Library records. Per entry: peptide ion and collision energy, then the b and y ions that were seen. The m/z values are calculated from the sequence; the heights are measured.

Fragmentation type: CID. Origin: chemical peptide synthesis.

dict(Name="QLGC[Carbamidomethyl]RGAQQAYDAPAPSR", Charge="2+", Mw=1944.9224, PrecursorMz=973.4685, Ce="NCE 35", mass=np.array([299.171, 359.204, 430.241, 459.202, 474.233, 500.243, 527.294, 538.262, 598.331, 602.291, 615.303, 617.293, 637.810, 666.321, 672.325, 674.807, 710.325, 713.358, 743.362, 744.371, 758.852, 824.386, 842.897, 852.897, 871.420, 876.421, 886.413, 909.439, 947.458, 999.479, 1070.516, 1075.517, 1203.575, 1233.579, 1274.612, 1331.634, 1348.606, 1419.643, 1516.696, 1587.733, 1771.818]), intensity=np.array([1, 2, 1, 1, 1, 1, 4, 1, 95, 1, 2, 1, 1, 1, 1, 1, 1, 3, 1, 1, 1, 1, 1, 2, 2, 2, 1, 10, 3, 1, 1, 1, 1, 2, 1, 28, 100, 3, 1, 3, 1]), annotation=["b3", "y3", "y4", "b4", "y9++", "b9++", "y5", "y10++", "y6", "y11++", "b5", "b11++", "y12++", "y13++", "b6", "b12++", "b13++", "y7", "b7", "y14++", "b14++", "y15++", "b16++", "y16++", "b8", "y8", "b17++", "y17++", "y9", "b9", "b10", "y10", "y11", "b11", "y12", "y13", "b12", "b13", "b14", "b15", "b17"])

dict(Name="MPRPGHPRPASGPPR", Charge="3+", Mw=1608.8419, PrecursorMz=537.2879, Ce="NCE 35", mass=np.array([175.119, 185.116, 193.104, 229.101, 257.143, 272.172, 338.671, 341.188, 369.224, 385.202, 387.197, 419.238, 426.246, 465.248, 467.764, 482.254, 513.278, 539.276, 549.293, 564.805, 584.315, 592.809, 613.331, 621.320, 669.846, 676.335, 681.368, 691.382, 718.372, 773.388, 837.469, 929.489, 934.522, 1071.581, 1225.655, 1241.632]), intensity=np.array([2, 1, 1, 1, 1, 1, 1, 6, 5, 6, 1, 2, 4, 26, 24, 2, 6, 1, 1, 3, 8, 2, 100, 58, 10, 35, 60, 1, 20, 1, 1, 1, 1, 1, 1, 1]), annotation=["y1", "y3++", "b3++", "b2", "y5++", "y2", "b6++", "y7++", "y3", "b3", "b7++", "y8++", "y4", "b8++", "y9++", "b4", "y5", "b5", "b10++", "y11++", "y6", "b11++", "y12++", "b12++", "b13++", "b6", "y7", "y13++", "b14++", "b7", "y8", "b8", "y9", "y10", "y12", "b12"])

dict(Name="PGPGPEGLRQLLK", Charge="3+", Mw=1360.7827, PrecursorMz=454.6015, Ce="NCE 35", mass=np.array([147.113, 155.081, 187.144, 251.173, 252.134, 260.197, 309.156, 329.224, 373.281, 406.208, 414.277, 431.233, 478.798, 495.262, 501.340, 527.324, 535.251, 551.804, 555.835, 592.273, 604.362, 608.346, 632.872, 657.441, 705.357, 770.525, 827.546, 861.458, 956.589, 989.516, 1053.641, 1102.600, 1110.663]), intensity=np.array([3, 11, 1, 1, 1, 1, 3, 1, 1, 1, 19, 1, 1, 4, 1, 10, 4, 13, 12, 1, 100, 22, 77, 1, 1, 1, 1, 1, 1, 1, 1, 1, 1]), annotation=["y1", "b2", "y3++", "y4++", "b3", "y2", "b4", "y5++", "y3", "b5", "y7++", "b9++", "y8++", "b10++", "y4", "y9++", "b6", "b11++", "y10++", "b7", "y11++", "b12++", "y12++", "y5", "b8", "y6", "y7", "b9", "y8", "b10", "y9", "b11", "y10"])